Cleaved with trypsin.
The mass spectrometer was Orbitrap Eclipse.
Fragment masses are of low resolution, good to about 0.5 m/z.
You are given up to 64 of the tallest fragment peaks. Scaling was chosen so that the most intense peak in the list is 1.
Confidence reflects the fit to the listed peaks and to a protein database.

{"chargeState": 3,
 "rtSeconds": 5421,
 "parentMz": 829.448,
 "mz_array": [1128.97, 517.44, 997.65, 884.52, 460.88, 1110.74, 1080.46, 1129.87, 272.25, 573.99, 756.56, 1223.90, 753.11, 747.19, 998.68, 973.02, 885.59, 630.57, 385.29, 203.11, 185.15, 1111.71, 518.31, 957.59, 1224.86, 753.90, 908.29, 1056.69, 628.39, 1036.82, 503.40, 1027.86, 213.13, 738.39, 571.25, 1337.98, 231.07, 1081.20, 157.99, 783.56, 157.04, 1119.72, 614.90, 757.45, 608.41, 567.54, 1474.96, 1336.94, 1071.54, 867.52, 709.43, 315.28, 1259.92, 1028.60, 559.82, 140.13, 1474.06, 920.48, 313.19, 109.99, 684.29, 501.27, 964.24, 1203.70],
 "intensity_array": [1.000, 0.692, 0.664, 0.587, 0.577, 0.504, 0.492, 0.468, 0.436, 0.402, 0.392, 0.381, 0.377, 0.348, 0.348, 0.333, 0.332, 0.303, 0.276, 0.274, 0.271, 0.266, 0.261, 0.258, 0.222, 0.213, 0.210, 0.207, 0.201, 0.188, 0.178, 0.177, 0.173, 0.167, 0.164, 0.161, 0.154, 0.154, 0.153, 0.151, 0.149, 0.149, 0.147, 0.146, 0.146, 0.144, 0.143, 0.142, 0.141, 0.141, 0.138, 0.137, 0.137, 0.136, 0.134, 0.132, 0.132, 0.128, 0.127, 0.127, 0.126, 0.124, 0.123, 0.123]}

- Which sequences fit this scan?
  ETPSQEELVHLLILQQQDLPR - confident, 99%

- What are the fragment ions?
  1128.97 (y19++), 997.65 (y8), 884.52 (y7), 1110.74 (y9), 1080.46 (y18++), 272.25 (y2), 756.56 (y6), 1223.90 (y10), 753.11 (y19+++), 998.68 (y8 isotope), 973.02 (y16++), 885.59 (y7 isotope), 385.29 (y3), 203.11 (a2), 1111.71 (y9 isotope), 1224.86 (y10 isotope), 908.29 (y15++), 628.39 (y5), 1036.82 (y17++), 1027.86 (y17-H2O++), 213.13 (b2-H2O), 738.39 (y6-H2O), 231.07 (b2), 1119.72 (y19-H2O++), 757.45 (y6 isotope), 1474.96 (y12 isotope), 1336.94 (y11), 867.52 (y7-NH3), 1474.06 (y12)

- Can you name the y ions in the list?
  y2, y3, y5, y6, y7, y8, y9, y10, y11, y12, y15, y16, y17, y18 and y19.